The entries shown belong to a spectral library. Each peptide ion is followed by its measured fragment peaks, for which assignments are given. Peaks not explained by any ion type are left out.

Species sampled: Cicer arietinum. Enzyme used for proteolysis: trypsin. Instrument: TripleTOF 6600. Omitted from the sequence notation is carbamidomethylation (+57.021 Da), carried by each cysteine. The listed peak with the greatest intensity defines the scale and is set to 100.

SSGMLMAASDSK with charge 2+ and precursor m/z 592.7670
129.103, 10 (y1-H2O); 147.112, 10 (y1); 175.072, 16 (b2); 214.082, 31 (b3-H2O); 232.092, 55 (b3);
363.134, 16 (b4); 436.200, 16 (y4); 507.243, 21 (y5); 578.279, 94 (y6); 584.255, 10 (prec-NH3 2+);
589.254, 16 (b6-H2O); 691.319, 10 (y7-H2O); 709.315, 100 (y7); 822.404, 83 (y8); 953.455, 10 (y9);
1010.454, 21 (y10)
Estimated confidence: 0.99

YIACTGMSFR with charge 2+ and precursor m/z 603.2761
136.076, 38 (imm. Y); 175.118, 8 (y1); 249.161, 52 (a2); 277.155, 14 (b2); 305.155, 3 (y2-NH3);
348.186, 3 (b3); 508.226, 3 (b4); 597.278, 14 (y5); 698.324, 17 (y6); 840.333, 2 (y7-H2O);
858.357, 18 (y7); 911.378, 5 (y8-H2O); 912.366, 3 (y8-NH3); 929.399, 100 (y8); 1042.488, 5 (y9)
Estimated confidence: 0.99

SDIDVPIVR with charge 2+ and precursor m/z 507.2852
175.072, 8 (a2); 201.122, 19 (internal DI-CO); 203.066, 15 (b2); 229.118, 8 (internal DI); 292.200, 8 (y5 2+);
316.155, 8 (b3); 431.177, 28 (b4); 467.304, 6 (y4-NH3); 484.323, 100 (y4); 583.397, 49 (y5);
698.419, 63 (y6); 811.501, 32 (y7)
Estimated confidence: 0.99

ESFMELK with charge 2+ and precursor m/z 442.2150
102.056, 12 (a1); 104.051, 12 (imm. M); 120.081, 81 (imm. F); 129.101, 12 (y1-H2O); 130.086, 12 (y1-NH3);
147.112, 29 (y1); 260.197, 87 (y2); 261.087, 21 (internal ME); 334.174, 25 (y5 2+); 346.143, 21 (b3-H2O);
371.230, 50 (y3-H2O); 389.237, 100 (y3); 520.279, 98 (y4); 667.344, 43 (y5); 754.386, 25 (y6)
Estimated confidence: 0.99

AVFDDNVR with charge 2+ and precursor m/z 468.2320
120.080, 13 (imm. F); 143.118, 40 (a2); 171.112, 14 (b2); 175.120, 6 (y1); 235.107, 3 (internal FD-CO);
263.103, 5 (internal FD); 274.188, 1 (y2); 383.179, 8 (y6 2+); 388.231, 9 (y3); 503.256, 21 (y4);
618.283, 28 (y5); 748.325, 1 (y6-NH3); 765.354, 100 (y6); 864.427, 2 (y7)
Estimated confidence: 0.99

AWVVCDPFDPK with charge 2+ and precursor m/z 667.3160
230.127, 43 (a2); 244.163, 47 (y2); 258.125, 100 (b2); 357.190, 29 (b3); 359.190, 11 (y3);
360.155, 47 (internal DPF); 375.131, 14 (internal VCD); 456.264, 7 (b4); 474.198, 7 (internal VVCD); 586.295, 7 (y5-NH3);
603.317, 89 (y5); 718.348, 11 (y6); 878.368, 61 (y7); 977.439, 50 (y8); 1076.500, 30 (y9)
Estimated confidence: 0.99